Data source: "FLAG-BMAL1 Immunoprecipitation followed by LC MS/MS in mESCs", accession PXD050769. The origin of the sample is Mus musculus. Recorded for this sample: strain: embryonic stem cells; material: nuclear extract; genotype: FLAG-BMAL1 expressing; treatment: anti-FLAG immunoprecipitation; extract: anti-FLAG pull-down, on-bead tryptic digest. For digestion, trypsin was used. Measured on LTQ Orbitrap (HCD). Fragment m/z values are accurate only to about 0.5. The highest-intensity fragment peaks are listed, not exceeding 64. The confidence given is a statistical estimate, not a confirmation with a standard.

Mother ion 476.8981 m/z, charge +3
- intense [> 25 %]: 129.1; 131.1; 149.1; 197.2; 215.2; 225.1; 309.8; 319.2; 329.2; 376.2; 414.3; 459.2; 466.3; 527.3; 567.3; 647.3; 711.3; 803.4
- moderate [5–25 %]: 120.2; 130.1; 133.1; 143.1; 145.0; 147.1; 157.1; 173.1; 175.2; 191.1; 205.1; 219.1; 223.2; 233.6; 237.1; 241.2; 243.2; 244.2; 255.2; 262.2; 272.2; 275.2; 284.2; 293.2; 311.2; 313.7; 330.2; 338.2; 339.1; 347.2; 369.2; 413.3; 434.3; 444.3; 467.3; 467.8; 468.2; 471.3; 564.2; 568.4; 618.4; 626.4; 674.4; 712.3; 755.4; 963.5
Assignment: RQEIFEC[+57.0215]HGPR
How sure: 0.99
Modified residues: carbamidomethylation on C7; Molecular formula: C60H93N21O18S; Calculated monoisotopic mass: 1427.6728 Da; Error: -0.2 ppm
Peaks accounted for: Imm-F 120.2, a1 129.1, b2++ 143.1, y1 175.2, y4++ 233.6, y2 272.2, y3-H2O 311.2, y5++ 313.7, y3 329.2, b3 414.3, y4 466.3, y4 iso1 467.3, precursor-H2O+++ 471.3, b4 527.3, y5 626.4, b5 674.4, y6 755.4, b6 803.4, b7 963.5